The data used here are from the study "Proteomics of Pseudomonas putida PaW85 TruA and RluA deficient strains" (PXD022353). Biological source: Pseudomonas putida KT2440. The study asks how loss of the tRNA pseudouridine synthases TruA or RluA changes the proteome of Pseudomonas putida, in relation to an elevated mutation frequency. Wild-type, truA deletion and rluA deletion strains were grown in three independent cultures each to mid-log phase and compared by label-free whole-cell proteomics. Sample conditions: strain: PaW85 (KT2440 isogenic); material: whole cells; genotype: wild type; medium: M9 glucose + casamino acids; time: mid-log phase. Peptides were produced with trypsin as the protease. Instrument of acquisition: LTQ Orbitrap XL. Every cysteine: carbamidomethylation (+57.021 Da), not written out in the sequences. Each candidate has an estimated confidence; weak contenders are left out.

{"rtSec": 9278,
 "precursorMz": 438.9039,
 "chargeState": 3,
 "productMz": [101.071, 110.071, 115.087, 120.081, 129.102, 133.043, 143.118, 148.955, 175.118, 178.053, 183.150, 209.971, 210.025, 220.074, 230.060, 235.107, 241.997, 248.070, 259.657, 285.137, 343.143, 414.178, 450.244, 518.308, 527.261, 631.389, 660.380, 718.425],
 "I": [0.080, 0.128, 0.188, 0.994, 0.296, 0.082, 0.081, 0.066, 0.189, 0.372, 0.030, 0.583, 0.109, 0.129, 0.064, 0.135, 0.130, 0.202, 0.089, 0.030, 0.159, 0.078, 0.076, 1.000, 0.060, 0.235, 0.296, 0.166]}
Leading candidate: HFELQPLQFR
Estimated probability: 0.99
Close rivals: none
PTMs: none
Elemental formula: C62H91N17O15
Calculated mass: 1313.6881 Da
Share of listed intensity explained: 32%
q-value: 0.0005
Source protein: Type IV / VI secretion system DotU domain-containing protein (PP_3092, Q88IA7)
Protein positions: 97-106
Protein's organism: Pseudomonas putida
Measured neutral mass: 1313.690 Da
What each peak is: 175.118 is y_1 | 450.244 is y_3 | 660.380 is y_5 | 285.137 is b_2 | 414.178 is b_3 | 527.261 is b_4 | 101.071 is immonium Q | 110.071 is immonium H | 120.081 is immonium F